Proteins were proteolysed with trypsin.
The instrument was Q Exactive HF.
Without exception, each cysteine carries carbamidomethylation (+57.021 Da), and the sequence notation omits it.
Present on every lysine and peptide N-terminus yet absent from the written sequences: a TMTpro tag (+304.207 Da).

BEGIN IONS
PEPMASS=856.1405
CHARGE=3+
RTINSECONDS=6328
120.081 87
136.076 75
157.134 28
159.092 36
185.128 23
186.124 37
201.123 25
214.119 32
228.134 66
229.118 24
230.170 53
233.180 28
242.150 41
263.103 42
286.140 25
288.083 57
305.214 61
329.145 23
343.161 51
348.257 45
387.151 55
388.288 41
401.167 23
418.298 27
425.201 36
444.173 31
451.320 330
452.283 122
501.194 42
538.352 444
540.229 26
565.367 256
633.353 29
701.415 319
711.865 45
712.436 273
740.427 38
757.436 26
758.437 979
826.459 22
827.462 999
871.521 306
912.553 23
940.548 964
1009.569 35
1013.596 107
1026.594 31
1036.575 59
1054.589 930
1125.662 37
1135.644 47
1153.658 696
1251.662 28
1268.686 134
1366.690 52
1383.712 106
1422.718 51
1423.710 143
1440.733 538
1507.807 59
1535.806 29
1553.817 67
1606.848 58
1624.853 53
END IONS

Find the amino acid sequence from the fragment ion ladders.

With m/z 856.1405 and charge 3+, the precursor has a neutral mass of 2565.400 Da.

We read the y series from the C-terminus, starting from water plus a proton (19.018):
y1 451.320: +432.302 = K(+304.21)
y2 538.352: +87.032 = S
y3 701.415: +163.063 = Y
y4 758.437: +57.022 = G
y5 871.521: +113.084 = L/I
y7 1013.596: +142.075 = a gap consistent with A + A
Last y -> MH+ (whole peptide): 1552.81 = a gap, not read here

b ions in order from the N-terminus, measured from a proton (1.007):
b1 452.283: +451.276 = F with the terminal +304.21
b2 565.367: +113.084 = L/I
b3 712.436: +147.069 = F
b4 827.462: +115.026 = D
b5 940.548: +113.086 = L/I
b6 1054.589: +114.041 = N
b7 1153.658: +99.069 = V
b8 1268.686: +115.028 = D
b9 1383.712: +115.026 = D
b10 1440.733: +57.021 = G
b11 1553.817: +113.084 = L/I
b12 1624.853: +71.036 = A

Across the two ladders, b 1624.853 to the complement of y 871.521: 71.04 = A

We match the spectrum to FLFDLNVDDGLAALGYSK, calculated mass 2565.398 Da. Note that the steps do not separate L from I.

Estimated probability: 99%
Assigned peaks: b4 827.462, y4 758.437, b5 940.548, b6 1054.589, b7 1153.658, b10 1440.733, y2 538.352, y1 451.320, y3 701.415, y5 871.521, b3 712.436, b2 565.367, b10-NH3 1423.710, b8 1268.686, b1 452.283, y7 1013.596, b9 1383.712, Imm-F 120.081, Imm-Y 136.076, b11 1553.817, int(LN) 228.134, tag ion 305.214, b6-H2O 1036.575, b12-H2O 1606.848, int(DDG) 288.083, int(VDDG) 387.151, b12 1624.853, b9-NH3 1366.690, b10-H2O 1422.718, int(DLN) 343.161, b7-H2O 1135.644, int(FD) 263.103, int(GLA) 242.150, y4-H2O 740.427, a7 1125.662, int(NV-CO) 186.124, int(NV) 214.119, int(NVDD) 444.173, a6 1026.594, b11-H2O 1535.806, b8-NH3 1251.662, int(LA-CO) 157.134, int(DL-CO) 201.123, int(DGL) 286.140, int(DL) 229.118, a5 912.553, int(NVD) 329.145, int(LA) 185.128, int(DDGL) 401.167